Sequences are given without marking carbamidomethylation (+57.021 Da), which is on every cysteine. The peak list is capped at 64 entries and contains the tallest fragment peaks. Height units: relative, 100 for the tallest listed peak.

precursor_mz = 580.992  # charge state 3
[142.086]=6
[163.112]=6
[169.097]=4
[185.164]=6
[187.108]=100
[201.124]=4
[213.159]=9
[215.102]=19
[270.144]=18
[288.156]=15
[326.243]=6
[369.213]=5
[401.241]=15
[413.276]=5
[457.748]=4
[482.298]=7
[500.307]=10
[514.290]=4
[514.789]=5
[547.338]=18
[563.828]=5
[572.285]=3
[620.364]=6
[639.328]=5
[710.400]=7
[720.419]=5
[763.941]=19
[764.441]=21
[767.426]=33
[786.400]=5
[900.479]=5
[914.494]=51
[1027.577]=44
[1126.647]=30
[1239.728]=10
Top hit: KTSAIK(+114.04)NGLPPPEFK (35%); K(+114.04)TSAIKNGLPPPEFK (25%); anything else (40%)
The fragments leave the site open.
Marked peaks (top candidate): b8²⁺ at 457.748 | b9²⁺ at 514.290 | b9²⁺ 13C at 514.789 | b8 at 914.494 | b9 at 1027.577

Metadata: The sample comes from Mus musculus. Recorded for this sample: material: tibialis anterior muscle (pooled); extract: diGly (K-ε-GG) ubiquitin remnant peptide enrichment. Proteolysis: trypsin. Acquisition: HCD on Orbitrap Fusion Lumos.